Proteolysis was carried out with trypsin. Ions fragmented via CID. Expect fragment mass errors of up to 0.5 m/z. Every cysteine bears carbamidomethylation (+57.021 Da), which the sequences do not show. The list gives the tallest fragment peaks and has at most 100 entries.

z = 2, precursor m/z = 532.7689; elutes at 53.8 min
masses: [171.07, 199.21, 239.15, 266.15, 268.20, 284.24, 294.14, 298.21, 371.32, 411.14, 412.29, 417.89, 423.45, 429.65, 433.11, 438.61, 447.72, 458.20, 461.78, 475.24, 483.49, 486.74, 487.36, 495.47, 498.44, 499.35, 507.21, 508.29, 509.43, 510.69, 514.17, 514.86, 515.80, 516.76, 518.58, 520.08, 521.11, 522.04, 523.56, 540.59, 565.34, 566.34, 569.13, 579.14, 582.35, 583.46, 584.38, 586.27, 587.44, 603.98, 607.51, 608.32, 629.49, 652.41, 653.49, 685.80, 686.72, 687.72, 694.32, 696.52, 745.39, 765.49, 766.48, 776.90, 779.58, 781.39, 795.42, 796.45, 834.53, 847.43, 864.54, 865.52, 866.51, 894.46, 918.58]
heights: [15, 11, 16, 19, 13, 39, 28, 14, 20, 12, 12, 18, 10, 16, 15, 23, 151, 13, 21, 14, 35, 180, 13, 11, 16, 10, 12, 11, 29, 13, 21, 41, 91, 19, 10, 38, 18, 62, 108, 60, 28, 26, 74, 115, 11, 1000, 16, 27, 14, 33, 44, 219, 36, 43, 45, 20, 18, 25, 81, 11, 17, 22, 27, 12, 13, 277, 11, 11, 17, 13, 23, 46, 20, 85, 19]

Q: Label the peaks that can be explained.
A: 284.24 -> b3, 447.72 -> y8(2+), 523.56 -> prec-H2O(2+), 694.32 -> y6, 781.39 -> y7, 894.46 -> y8

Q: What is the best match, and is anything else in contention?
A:
  GLISSEEMAK, probability 99%

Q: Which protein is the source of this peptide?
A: Ferrichrome ABC transporter lipoprotein (NWMN_2078, A0A0H3K9U6), residues 307 to 316.

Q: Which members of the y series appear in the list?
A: y6, y7 and y8.